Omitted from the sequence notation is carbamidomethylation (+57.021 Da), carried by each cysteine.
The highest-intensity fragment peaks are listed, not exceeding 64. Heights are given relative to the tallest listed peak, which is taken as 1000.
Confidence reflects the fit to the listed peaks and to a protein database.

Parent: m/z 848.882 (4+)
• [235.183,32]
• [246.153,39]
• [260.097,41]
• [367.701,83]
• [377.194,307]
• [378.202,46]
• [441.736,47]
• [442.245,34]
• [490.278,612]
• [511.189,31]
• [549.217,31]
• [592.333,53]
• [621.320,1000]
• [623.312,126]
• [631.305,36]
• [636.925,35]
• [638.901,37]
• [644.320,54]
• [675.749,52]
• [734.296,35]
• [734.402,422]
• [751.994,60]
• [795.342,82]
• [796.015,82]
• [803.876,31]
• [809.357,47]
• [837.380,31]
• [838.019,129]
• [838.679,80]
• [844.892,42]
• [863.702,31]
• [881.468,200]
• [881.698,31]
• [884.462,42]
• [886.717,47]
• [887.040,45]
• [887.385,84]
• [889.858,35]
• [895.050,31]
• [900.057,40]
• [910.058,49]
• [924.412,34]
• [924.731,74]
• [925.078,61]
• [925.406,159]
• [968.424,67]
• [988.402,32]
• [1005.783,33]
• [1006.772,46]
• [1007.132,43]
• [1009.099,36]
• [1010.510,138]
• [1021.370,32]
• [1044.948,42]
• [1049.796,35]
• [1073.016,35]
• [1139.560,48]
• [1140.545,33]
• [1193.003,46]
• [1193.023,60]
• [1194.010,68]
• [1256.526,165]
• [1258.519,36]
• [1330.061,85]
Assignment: VIEHIM[Oxidation]EDLDTNADKQLSFEEFIMLMAR, carrying a calcium ion in place of two protons (+37.947 Da) at an undetermined site
Confidence: weak
Assigned peaks:
246.153: y2+
377.194: y3+
490.278: y4+
621.320: y5+
734.402: y6+
367.701: y6++
881.468: y7+
1010.510: y8+
1139.560: y9+
1021.370: b8+
511.189: b8++
889.858: b15++
751.994: b19+++
1256.526: b21++
838.019: b21+++
1330.061: b22++
887.040: b22+++
924.731: b23+++
968.424: b24+++
1049.796: b26+++
1044.948: b18-H2O++

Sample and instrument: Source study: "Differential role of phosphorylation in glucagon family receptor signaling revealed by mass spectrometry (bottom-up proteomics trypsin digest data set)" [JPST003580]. Organism of origin: Homo sapiens. Recorded for this sample: strain: FreeStyle 293-F; material: cells; treatment: vehicle (DMSO); time: 10 min. Protease used: trypsin.